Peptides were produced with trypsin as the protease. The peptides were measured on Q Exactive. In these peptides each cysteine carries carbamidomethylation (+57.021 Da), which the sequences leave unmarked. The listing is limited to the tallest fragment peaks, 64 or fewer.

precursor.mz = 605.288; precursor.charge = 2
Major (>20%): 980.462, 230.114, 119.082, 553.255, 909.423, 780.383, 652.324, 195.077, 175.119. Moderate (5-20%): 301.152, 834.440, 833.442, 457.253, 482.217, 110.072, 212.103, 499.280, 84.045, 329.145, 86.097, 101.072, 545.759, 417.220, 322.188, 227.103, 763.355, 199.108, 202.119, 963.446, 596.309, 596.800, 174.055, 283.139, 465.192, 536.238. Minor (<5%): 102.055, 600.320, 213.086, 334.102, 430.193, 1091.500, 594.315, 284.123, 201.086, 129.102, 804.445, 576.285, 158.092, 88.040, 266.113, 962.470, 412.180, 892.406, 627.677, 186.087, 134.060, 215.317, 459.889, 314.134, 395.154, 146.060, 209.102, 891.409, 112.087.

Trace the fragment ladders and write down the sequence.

The precursor m/z of 605.288 at charge 2+ translates to a neutral mass of 1208.561 Da.

From a start of water plus a proton (19.018), the y ions read from the C-terminal end:
y1 175.119: +156.101 = R
y2 322.188: +147.069 = F
y3 482.217: +160.029 = C(+57.02)
y4 553.255: +71.038 = A
y5 652.324: +99.069 = V
y6 780.383: +128.059 = Q
y7 909.423: +129.040 = E
y8 980.462: +71.039 = A
From the final y ion to the full peptide (MH+): 229.11 = possibly Q + T

Here is the b series, read from the N-terminus and starting from a proton (1.007):
b2 230.114: +229.107 = possibly Q + T
b3 301.152: +71.038 = A
b4 430.193: +129.041 = E

Reading, N- to C-terminus: (229.107 Da)AEQVACFR (unresolved stretches are given as masses).

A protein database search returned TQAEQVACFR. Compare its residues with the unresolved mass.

TQ accounts for the 229.107 gap (calc. 229.106).
Total: 1208.561 Da calculated, 1208.561 Da from the precursor.

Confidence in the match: 99%
Fragment annotation: 84.045 [imm E-H2O]; 101.072 [imm Q]; 102.055 [imm E]; 112.087 [imm R-NH3]; 158.092 [y1-NH3]; 175.119 [y1]; 201.086 [int(AE)]; 202.119 [a2]; 212.103 [b2-H2O]; 213.086 [b2-NH3]; 230.114 [b2]; 283.139 [b3-H2O]; 284.123 [b3-NH3]; 301.152 [b3]; 322.188 [y2]; 329.145 [int(QAE)]; 412.180 [b4-H2O]; 430.193 [b4]; 465.192 [y3-NH3]; 482.217 [y3]; 545.759 [y9-H2O²⁺]; 553.255 [y4]; 652.324 [y5]; 763.355 [y6-NH3]; 780.383 [y6]; 891.409 [y7-H2O]; 892.406 [y7-NH3]; 909.423 [y7]; 980.462 [y8]; 1091.500 [y9-NH3]